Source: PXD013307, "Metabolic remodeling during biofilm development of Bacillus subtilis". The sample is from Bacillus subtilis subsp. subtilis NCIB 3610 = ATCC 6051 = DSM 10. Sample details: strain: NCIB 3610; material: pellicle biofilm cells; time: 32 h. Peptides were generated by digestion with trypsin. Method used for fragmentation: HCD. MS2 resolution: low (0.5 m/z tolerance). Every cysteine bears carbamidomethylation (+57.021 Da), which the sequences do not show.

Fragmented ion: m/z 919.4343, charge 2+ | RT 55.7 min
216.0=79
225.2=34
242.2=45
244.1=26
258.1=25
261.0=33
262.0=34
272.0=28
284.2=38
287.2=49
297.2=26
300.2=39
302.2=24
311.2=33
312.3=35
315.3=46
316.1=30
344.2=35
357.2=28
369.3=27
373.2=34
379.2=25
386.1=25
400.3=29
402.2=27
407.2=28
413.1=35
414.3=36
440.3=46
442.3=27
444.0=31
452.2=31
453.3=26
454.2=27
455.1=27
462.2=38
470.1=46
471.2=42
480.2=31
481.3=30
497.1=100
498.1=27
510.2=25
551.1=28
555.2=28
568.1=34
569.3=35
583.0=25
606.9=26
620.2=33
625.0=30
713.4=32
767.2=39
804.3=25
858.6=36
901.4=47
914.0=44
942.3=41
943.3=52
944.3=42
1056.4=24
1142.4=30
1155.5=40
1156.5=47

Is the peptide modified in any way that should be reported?
Yes, modified as follows: cyclisation to pyroglutamate on the N-terminus.

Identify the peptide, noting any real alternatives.
1) (-17.03)-QISQGAGADLFFSAAEDK - 0.99

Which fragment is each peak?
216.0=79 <none>
225.2=34 <b2>
242.2=45 <none>
244.1=26 <y2-H2O>
258.1=25 <none>
261.0=33 <none>
262.0=34 <y2>
272.0=28 <none>
284.2=38 <a3>
287.2=49 <none>
297.2=26 <none>
300.2=39 <none>
302.2=24 <none>
311.2=33 <none>
312.3=35 <b3>
315.3=46 <none>
316.1=30 <none>
344.2=35 <none>
357.2=28 <none>
369.3=27 <none>
373.2=34 <none>
379.2=25 <none>
386.1=25 <none>
400.3=29 <none>
402.2=27 <none>
407.2=28 <none>
413.1=35 <none>
414.3=36 <none>
440.3=46 <b4>
442.3=27 <none>
444.0=31 <none>
452.2=31 <none>
453.3=26 <none>
454.2=27 <none>
455.1=27 <none>
462.2=38 <y4>
470.1=46 <none>
471.2=42 <none>
480.2=31 <b5-NH3>
481.3=30 <none>
497.1=100 <b5>
498.1=27 <b5 isotope>
510.2=25 <none>
551.1=28 <b6-NH3>
555.2=28 <none>
568.1=34 <b6>
569.3=35 <none>
583.0=25 <none>
606.9=26 <none>
620.2=33 <y6>
625.0=30 <b7>
713.4=32 <none>
767.2=39 <y7>
804.3=25 <none>
858.6=36 <none>
901.4=47 <none>
914.0=44 <none>
942.3=41 <none>
943.3=52 <none>
944.3=42 <none>
1056.4=24 <none>
1142.4=30 <y10>
1155.5=40 <none>
1156.5=47 <none>

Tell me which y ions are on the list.
y2, y4, y6, y7 and y10.

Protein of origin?
Putative ABC transporter substrate-binding lipoprotein YvgL (yvgL, O32208), residues 77 to 94.

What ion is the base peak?
The signal at m/z 497.1 corresponds to b5, namely the first 5 residues (QISQG), charge 1+.